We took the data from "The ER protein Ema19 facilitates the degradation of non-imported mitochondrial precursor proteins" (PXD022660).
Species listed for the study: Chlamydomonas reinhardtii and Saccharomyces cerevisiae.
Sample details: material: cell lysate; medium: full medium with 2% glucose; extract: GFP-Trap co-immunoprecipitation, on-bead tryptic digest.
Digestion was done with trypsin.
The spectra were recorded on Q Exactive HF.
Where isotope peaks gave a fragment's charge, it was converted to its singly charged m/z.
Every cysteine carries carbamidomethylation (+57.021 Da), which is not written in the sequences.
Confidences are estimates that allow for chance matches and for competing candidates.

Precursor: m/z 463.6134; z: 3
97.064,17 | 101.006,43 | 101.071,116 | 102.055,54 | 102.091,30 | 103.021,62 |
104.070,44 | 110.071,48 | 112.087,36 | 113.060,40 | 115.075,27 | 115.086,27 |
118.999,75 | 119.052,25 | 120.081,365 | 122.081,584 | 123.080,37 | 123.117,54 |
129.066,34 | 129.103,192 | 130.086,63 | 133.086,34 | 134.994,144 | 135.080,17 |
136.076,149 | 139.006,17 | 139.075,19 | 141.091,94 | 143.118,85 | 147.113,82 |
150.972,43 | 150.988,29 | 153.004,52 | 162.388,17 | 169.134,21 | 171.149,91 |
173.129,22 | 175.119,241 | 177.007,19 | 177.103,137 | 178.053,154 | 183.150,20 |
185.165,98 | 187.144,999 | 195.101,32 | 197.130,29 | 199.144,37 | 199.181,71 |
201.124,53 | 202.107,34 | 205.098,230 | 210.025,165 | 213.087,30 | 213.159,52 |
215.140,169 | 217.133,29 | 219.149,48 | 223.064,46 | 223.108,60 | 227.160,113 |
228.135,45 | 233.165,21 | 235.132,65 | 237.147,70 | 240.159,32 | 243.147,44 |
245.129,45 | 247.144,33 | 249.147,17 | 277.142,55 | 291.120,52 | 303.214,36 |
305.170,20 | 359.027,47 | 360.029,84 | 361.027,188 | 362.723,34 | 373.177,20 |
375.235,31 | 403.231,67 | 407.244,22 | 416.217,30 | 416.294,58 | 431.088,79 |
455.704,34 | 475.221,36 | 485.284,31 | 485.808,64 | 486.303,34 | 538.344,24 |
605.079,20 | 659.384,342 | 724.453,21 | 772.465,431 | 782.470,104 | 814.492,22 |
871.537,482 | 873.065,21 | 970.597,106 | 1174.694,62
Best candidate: TLGFVVINEIKR [almost certain]
Modifications: none; Chemical formula: C64H109N17O17; Bonds covered: 8 of 11; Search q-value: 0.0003; Taxon: Saccharomyces cerevisiae; Neutral mass: 1387.818 Da; Stretches of unproven order: T1-L2, G3-F4, N8-E9
Peaks accounted for: 187.144 -> a2 | 871.537 -> y7 | 772.465 -> y6 | 120.081 -> imm. F | 659.384 -> y5 | 175.119 -> y1 | 215.140 -> b2 | 970.597 -> y8 | 485.808 -> y8++ | 1174.694 -> y10 | 416.294 -> y3 | 102.055 -> imm. E | 112.087 -> imm. R-NH3 | 303.214 -> y2 | 197.130 -> b2-H2O